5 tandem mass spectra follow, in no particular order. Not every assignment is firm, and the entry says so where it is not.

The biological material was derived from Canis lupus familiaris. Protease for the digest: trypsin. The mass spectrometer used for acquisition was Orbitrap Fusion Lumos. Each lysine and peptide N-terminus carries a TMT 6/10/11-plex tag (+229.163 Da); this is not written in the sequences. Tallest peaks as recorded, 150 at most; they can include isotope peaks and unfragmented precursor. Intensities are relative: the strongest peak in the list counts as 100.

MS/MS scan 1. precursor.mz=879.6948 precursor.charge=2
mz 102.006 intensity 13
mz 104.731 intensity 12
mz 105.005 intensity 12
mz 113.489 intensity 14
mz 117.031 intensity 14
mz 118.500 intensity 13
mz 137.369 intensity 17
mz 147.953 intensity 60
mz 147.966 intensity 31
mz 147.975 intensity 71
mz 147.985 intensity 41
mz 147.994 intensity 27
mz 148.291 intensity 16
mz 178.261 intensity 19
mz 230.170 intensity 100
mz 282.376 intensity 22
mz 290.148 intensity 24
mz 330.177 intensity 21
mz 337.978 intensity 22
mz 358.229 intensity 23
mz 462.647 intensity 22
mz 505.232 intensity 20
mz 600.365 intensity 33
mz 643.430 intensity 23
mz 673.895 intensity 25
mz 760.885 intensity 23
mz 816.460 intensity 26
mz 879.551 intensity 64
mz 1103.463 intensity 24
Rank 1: no confident match

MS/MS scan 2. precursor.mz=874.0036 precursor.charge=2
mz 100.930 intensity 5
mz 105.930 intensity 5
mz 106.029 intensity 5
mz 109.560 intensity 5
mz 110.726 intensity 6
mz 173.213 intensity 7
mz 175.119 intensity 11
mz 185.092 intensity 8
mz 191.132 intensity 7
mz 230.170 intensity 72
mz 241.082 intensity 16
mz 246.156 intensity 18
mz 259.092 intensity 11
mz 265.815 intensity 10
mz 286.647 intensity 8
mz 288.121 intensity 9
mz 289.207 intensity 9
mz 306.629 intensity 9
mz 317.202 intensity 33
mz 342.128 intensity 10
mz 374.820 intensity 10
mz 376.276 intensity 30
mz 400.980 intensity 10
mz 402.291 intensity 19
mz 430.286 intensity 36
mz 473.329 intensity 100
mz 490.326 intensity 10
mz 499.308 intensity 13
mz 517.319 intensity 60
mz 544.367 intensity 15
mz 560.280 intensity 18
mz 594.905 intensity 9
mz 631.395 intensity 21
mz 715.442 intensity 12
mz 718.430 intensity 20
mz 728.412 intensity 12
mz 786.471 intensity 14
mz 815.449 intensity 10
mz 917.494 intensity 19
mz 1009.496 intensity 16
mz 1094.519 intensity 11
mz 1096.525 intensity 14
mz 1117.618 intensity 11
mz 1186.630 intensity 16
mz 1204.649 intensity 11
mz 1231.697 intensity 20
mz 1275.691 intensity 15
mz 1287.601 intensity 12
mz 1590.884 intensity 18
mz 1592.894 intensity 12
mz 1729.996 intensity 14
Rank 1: SLSPNSTISSAPK
Est. probability: 99%
Formula: C70[13C]8H133N17[15N]2O25; Share of listed intensity explained: 52%; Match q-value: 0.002
Fragment ions: int SP at 185.09, intact tag at 230.17, a1 at 289.21, b1 at 317.20, y1 at 376.28, a2 at 402.29, b2 at 430.29, y2 at 473.33, b3-H2O at 499.31, b3 at 517.32, y3 at 544.37, y4 at 631.40, y5 at 718.43, b5 at 728.41, b6 at 815.45

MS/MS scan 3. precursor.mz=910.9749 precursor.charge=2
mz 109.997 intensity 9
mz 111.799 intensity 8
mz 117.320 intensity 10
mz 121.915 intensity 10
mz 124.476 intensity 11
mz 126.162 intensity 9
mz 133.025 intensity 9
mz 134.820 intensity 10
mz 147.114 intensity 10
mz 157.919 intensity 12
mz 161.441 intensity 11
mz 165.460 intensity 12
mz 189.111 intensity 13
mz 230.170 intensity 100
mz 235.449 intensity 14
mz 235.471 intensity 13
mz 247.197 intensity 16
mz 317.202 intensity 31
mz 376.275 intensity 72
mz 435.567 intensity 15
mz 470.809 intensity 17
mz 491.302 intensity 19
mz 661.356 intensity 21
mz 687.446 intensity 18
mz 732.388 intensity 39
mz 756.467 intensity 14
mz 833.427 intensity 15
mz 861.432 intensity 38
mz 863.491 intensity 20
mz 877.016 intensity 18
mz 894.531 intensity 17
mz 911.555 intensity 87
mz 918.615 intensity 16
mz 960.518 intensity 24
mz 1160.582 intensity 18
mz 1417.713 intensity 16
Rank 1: SWSAAEPAATEDK
Est. probability: 90%
Formula: C74[13C]8H127N17[15N]2O27; Share of listed intensity explained: 44%; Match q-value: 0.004
Fragment ions: intact tag at 230.17, b1 at 317.20, y1 at 376.28, y2 at 491.30, b4 at 661.36, b5 at 732.39, b6 at 861.43, y7 at 960.52

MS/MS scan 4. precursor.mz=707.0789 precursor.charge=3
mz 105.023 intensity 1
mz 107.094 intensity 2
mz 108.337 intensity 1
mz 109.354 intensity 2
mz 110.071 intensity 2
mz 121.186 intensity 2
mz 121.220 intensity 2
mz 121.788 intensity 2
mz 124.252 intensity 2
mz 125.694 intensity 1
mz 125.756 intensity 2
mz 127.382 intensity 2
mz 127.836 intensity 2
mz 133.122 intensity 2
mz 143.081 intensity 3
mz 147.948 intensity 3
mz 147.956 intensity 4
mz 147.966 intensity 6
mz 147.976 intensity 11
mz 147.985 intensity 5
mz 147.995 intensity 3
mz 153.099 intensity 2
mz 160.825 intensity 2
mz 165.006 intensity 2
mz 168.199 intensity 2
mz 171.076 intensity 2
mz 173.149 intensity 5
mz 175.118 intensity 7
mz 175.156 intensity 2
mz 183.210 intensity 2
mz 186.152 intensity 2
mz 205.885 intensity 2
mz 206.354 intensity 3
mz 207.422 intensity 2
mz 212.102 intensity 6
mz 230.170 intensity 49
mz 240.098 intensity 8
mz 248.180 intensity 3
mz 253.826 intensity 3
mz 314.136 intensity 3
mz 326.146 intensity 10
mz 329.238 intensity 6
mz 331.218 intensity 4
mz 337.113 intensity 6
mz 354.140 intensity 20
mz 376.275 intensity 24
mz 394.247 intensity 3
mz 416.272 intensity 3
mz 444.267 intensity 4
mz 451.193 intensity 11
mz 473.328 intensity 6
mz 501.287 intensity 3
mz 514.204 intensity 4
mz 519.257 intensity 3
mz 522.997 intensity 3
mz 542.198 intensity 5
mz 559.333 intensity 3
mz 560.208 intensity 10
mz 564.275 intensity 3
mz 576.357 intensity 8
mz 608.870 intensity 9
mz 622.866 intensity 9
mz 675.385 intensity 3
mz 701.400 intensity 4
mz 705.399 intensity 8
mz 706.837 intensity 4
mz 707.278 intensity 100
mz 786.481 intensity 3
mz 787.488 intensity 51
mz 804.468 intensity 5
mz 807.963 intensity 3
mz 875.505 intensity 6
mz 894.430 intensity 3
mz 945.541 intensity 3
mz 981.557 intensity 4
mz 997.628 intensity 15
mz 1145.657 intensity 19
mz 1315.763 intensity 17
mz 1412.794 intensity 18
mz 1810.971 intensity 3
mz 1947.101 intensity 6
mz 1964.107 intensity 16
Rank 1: SVEKENVAVEAEK
Est. probability: 95%
Formula: C84[13C]12H162N19[15N]3O30; Share of listed intensity explained: 26%; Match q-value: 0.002
Fragment ions: intact tag at 230.17, y1 at 376.28, b2 at 416.27, y3-NH3 at 559.33, y3 at 576.36, b7 2+ at 622.87, precursor-NH3 3+ at 701.40, y4 at 705.40, y5 at 804.47, b11 2+ at 807.96, y6 at 875.51, b6 at 1145.66, b8 at 1315.76

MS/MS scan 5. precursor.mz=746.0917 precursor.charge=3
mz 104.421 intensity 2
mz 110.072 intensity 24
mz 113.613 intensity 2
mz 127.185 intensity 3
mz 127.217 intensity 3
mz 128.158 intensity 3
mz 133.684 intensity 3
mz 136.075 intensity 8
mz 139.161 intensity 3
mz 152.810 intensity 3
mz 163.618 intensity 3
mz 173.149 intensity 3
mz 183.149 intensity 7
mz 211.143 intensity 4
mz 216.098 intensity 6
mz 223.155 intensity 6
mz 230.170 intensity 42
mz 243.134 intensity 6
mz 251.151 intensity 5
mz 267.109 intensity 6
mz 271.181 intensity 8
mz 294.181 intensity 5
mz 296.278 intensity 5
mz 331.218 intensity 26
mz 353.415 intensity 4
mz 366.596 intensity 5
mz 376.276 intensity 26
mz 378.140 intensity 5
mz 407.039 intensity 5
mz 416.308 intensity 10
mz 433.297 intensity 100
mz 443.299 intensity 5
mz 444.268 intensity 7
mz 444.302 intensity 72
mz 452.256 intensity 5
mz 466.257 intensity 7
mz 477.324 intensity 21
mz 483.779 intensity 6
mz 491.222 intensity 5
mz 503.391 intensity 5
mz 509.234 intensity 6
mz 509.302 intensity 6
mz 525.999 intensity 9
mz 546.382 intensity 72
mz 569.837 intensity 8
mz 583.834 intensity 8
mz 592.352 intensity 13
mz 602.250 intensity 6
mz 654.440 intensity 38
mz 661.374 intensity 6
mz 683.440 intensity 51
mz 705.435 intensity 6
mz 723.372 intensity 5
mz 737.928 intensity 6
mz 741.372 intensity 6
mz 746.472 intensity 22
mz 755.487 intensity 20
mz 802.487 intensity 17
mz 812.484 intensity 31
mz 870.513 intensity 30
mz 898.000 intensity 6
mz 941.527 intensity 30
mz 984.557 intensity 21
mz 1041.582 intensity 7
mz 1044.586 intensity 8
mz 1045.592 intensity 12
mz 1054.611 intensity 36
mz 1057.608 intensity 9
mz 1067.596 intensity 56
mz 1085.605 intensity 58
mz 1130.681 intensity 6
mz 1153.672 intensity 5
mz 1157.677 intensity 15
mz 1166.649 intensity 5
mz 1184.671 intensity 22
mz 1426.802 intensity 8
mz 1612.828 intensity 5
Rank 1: TREDVTIIYNPLDTK
Est. probability: 90%
Formula: C94[13C]8H168N22[15N]2O31; Share of listed intensity explained: 16%; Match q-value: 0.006
Fragment ions: imm Y at 136.08, intact tag at 230.17, b1 at 331.22, y1 at 376.28, b6 2+ at 466.26, y2 at 477.32, y3 at 592.35, y4 at 705.44, y5 at 802.49, b7 at 1044.59, b8 at 1157.68